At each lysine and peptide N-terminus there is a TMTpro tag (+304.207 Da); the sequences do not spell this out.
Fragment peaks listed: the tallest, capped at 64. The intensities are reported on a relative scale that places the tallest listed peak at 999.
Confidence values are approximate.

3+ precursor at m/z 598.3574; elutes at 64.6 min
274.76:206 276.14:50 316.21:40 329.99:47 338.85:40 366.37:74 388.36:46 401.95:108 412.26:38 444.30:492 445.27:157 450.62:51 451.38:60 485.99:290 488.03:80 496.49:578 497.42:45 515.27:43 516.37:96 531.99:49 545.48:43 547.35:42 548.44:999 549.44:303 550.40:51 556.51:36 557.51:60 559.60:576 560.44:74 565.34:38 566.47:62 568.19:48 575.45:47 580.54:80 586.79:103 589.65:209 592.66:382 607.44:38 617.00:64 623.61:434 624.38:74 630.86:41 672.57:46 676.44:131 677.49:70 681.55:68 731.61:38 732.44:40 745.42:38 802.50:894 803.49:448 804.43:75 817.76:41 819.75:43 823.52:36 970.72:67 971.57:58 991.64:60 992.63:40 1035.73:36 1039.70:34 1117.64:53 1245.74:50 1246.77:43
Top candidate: LQNAAPAFQPK
Confidence in the match: secure, 99%
Mods: only the fixed ones
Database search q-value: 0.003
Protein: Caper, isoform A (Caper, Q9VM49)
Neutral mass: 1792.050 Da
Fragment ions: 274.76 (y2^2), 401.95 (b5^2), 451.38 (y1), 485.99 (b7^2), 488.03 (y6-17^2), 496.49 (y6^2), 531.99 (y7^2), 548.44 (y2), 549.44 (y2 isotope), 559.60 (b8^2), 592.66 (precursor-18^3), 623.61 (b9^2), 676.44 (y3), 677.49 (y3 isotope), 731.61 (b4), 802.50 (b5), 803.49 (b5 isotope), 823.52 (y4), 970.72 (b7), 991.64 (y6), 992.63 (y6 isotope), 1117.64 (b8), 1245.74 (b9), 1246.77 (b9 isotope)

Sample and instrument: The sample was taken from Drosophila melanogaster. Sample details: material: larval brain; extract: streptavidin pull-down of biotinylated proteins. Digested with trypsin. Precursors were fragmented using CID; instrument: Orbitrap Fusion Lumos. Fragments were measured at unit resolution, so match them within 0.5 m/z.